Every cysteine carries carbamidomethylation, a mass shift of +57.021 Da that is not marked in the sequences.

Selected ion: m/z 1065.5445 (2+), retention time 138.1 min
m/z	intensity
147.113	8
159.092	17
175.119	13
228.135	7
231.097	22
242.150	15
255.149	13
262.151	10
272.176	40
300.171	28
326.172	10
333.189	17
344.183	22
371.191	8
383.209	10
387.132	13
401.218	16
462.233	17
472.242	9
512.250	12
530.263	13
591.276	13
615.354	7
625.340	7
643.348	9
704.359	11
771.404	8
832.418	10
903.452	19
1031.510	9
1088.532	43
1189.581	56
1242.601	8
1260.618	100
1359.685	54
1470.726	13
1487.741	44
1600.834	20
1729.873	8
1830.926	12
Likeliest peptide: WLTELQVATGQAQLEEASR
Match probability: 99%
Modifications: none
Monoisotopic mass: 2129.0753 Da
Mass error: -0.4 ppm
Backbone bonds with an ion: 17 of 18
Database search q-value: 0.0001
From protein: Spectrin beta chain (unc-70, E0AHA7)
Residues: 2285-2303
Protein's organism: Caenorhabditis elegans
Residues whose order the peaks leave open: W1-L2
Matched peaks:
159.092: imm. W
175.119: y1
228.135: internal-QV
231.097: internal-TE
242.150: internal-LQ
262.151: y2
272.176: a2
300.171: b2
326.172: internal-LTE-H2O
333.189: y3
344.183: internal-LTE
371.191: internal-ELQ
383.209: b3-H2O
401.218: b3
462.233: y4
472.242: internal-TELQ
512.250: b4-H2O
530.263: b4
591.276: y5
615.354: a5
625.340: b5-H2O
643.348: b5
704.359: y6
771.404: b6
832.418: y7
903.452: y8
1031.510: y9
1088.532: y10
1189.581: y11
1242.601: y12-H2O
1260.618: y12
1359.685: y13
1470.726: y14-NH3
1487.741: y14
1600.834: y15
1729.873: y16
1830.926: y17

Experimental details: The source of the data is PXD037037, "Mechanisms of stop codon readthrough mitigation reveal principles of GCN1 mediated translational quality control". Organisms in this study: Caenorhabditis elegans and Homo sapiens. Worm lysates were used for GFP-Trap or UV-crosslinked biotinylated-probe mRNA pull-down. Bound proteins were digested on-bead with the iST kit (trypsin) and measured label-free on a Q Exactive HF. Protein cleavage by trypsin. Instrument: Q Exactive HF, HCD.